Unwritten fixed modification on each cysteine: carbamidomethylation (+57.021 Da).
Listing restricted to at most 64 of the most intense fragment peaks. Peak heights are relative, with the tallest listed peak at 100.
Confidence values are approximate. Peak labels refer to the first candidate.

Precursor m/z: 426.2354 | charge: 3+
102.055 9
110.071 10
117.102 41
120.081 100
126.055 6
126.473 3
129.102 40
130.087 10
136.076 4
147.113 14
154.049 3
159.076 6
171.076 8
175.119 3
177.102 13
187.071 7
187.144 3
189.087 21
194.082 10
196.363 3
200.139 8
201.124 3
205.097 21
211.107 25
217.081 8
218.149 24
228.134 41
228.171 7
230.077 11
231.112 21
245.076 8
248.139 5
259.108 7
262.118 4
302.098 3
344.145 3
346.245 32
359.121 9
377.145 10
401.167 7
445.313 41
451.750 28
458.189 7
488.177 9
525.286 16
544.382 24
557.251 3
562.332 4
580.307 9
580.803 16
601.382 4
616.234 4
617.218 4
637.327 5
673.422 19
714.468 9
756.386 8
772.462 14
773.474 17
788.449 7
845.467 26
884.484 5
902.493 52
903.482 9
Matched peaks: 102.06 (imm(E)), 120.08 (imm(F)), 129.10 (y(1)-H2O), 130.09 (y(1)-NH3), 147.11 (y(1)), 177.10 (internal FG-CO), 200.14 (a(2)), 201.12 (y(2)-NH3), 205.10 (internal FG), 211.11 (b(2)-NH3), 217.08 (internal DE-CO), 218.15 (y(2)), 228.13 (b(2)), 228.17 (internal VK), 230.08 (internal GGD), 245.08 (internal DE), 262.12 (internal FGG), 302.10 (internal GDE), 344.15 (internal DEV), 346.25 (y(3)), 359.12 (internal GGDE), 377.15 (internal FGGD), 401.17 (internal GDEV), 445.31 (y(4)), 451.75 (y(9)++), 525.29 (y(10)++), 544.38 (y(5)), 580.31 (y(11)-H2O++), 580.80 (y(11)-NH3++), 673.42 (y(6)), 788.45 (y(7)), 845.47 (y(8)), 884.48 (y(9)-H2O), 902.49 (y(9))
Top candidate: VQFGGDEVVKAK
Posterior probability: 99%
Elemental formula: C57H93N15O18
Precursor mass error: +1.6 ppm
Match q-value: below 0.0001
Order not fixed by the main ion series: V1-Q2

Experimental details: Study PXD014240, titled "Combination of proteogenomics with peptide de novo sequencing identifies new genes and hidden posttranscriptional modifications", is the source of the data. The sample material stems from Sordaria macrospora. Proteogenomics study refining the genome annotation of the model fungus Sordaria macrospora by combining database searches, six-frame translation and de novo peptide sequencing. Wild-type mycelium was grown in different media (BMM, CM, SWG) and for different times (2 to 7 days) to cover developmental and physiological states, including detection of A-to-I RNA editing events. Sample conditions: strain: R19027 (wild type); genotype: wild type; genome: PRJNA391581; material: mycelium; time: 7 days; medium: BMM liquid medium; method: trypsin digestion, pH 8. The protease used was trypsin.